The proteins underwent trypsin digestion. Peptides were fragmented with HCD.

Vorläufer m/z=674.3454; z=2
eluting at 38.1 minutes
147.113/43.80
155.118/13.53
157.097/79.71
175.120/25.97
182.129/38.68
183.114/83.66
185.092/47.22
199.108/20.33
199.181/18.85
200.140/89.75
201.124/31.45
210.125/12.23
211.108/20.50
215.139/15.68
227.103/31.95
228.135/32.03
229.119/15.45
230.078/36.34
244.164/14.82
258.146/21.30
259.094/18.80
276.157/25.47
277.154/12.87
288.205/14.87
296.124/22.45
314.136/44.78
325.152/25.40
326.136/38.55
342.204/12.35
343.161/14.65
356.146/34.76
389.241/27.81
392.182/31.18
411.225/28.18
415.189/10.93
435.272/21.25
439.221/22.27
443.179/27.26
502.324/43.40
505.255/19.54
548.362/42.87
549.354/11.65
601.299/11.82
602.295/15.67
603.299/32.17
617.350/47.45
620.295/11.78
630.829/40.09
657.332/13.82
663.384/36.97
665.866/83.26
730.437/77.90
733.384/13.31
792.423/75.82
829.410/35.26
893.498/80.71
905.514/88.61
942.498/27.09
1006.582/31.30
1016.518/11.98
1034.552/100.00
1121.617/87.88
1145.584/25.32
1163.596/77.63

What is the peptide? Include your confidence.
SPEELEDLFLR
Probability correct: 0.99

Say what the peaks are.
{"1034.552": "y8", "905.514": "y7", "157.097": "a2", "1163.596": "y9", "792.423": "y6", "185.092": "b2", "314.136": "b3", "548.362": "y4", "630.829": "y10^2", "663.384": "y5", "356.146": "int. PEE", "443.179": "b4", "175.120": "y1", "1145.584": "y9-H2O", "296.124": "b3-H2O", "435.272": "y3", "288.205": "y2"}
Probable co-eluting peptide: QVDLYIDLLEK (2+, m/z 674.87): y1 147.113, b2 228.135, y2 276.157, b3 343.161, y3 389.241, y4 502.324, y5 617.350, y6 730.437, y7 893.498, y8 1006.582, y9 1121.617